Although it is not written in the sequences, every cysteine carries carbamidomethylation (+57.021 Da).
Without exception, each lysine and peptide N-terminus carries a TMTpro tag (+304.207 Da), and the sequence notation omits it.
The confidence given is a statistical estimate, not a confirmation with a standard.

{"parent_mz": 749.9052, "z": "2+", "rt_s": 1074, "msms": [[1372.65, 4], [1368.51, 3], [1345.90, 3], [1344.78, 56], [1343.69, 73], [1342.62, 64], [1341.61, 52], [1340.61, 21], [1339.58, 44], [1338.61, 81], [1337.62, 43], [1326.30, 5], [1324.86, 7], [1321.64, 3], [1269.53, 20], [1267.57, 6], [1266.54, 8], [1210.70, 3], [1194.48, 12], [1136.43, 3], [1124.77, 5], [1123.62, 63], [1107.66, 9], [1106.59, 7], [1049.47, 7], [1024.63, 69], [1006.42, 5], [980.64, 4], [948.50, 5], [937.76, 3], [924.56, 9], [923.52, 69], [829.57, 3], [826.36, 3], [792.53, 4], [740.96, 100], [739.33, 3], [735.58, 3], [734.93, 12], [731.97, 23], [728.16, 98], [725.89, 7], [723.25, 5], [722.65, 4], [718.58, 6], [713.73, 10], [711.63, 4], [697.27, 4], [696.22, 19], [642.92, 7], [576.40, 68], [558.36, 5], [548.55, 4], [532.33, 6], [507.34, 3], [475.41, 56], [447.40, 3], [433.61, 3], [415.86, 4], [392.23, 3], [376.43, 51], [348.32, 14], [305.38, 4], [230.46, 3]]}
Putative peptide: AVTPSSTTSSTR (99%)
PTMs: only the fixed ones
Formula: C55[13C]7H108N16[15N]2O24
Calculated mass: 1497.7959 Da
Mass error: -0.1 ppm
Matched intensity: 42%
From protein: Proteasomal ubiquitin receptor ADRM1 (ADRM1, Q16186)
Residues: 215-226
Species: Homo sapiens
Neutral mass: 1497.796 Da
Cleavage: one end was not made by the enzyme
Residues the ladder does not order: S6-T7, T8-T11
Fragment ions: 739.33 [y7], 826.36 [y8], 923.52 [y9], 1024.63 [y10], 1123.62 [y11], 376.43 [b1], 475.41 [b2], 576.40 [b3], 948.50 [b7], 1324.86 [b11], 1106.59 [y11-NH3], 558.36 [b3-H2O], 829.57 [b6-H2O], 348.32 [a1], 447.40 [a2], 548.55 [a3], 740.96 [p-H2O²⁺], 924.56 [y9 M+1], 1124.77 [y11 M+1]

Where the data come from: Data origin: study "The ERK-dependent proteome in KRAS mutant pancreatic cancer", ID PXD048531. The biological source of the sample is Homo sapiens. Urea lysis, reduction/alkylation, LysC/trypsin digestion, TMTpro 16-plex labelling, high-pH RP fractionation (24 proteome fractions; Fe-NTA then TiO2 phosphoenrichment), nanoLC C18 120 min on Orbitrap Fusion Lumos, SPS-MS3 for proteome, HCD MS2 for phosphoproteome. Sample details: material: cultured cells; health: pancreatic ductal adenocarcinoma (KRAS mutant); extract: total peptides (global proteome); multiplexed conditions: SCH772984 1 uM vs vehicle (DMSO), 1 h and 24 h; fraction: 16. The protein sample was treated with trypsin for digestion. Instrument and fragmentation method: Orbitrap Fusion Lumos, CID. Fragment tolerance: 0.5 m/z.